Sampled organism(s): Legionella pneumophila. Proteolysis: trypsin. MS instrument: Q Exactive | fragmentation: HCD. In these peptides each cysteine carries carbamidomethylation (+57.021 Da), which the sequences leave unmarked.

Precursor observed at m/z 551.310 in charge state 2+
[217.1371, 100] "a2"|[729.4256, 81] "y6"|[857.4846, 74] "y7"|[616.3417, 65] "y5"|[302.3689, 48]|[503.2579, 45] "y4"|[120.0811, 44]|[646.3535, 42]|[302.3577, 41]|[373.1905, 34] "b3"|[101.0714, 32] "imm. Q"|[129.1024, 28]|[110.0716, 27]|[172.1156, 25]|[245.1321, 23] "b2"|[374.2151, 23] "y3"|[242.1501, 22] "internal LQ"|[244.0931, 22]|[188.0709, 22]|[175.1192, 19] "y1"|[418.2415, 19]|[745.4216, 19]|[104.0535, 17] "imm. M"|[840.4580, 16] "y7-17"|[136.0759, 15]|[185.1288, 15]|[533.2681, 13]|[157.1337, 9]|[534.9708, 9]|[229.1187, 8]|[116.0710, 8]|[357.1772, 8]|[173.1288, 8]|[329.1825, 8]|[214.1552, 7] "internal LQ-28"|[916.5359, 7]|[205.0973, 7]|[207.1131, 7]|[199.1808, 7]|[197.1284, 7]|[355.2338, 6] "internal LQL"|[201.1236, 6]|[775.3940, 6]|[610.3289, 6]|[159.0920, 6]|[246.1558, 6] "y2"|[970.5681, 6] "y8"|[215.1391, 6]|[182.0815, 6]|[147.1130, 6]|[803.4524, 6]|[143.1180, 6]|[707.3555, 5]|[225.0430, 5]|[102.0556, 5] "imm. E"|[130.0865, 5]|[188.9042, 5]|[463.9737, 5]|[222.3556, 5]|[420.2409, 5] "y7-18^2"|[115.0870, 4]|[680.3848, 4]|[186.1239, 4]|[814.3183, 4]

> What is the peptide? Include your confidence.
MLQLLEQAR
Certainty: 0.99

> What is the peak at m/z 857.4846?
Ion y7 is the peak at m/z 857.4846: the last 7 residues (QLLEQAR), charge 1+.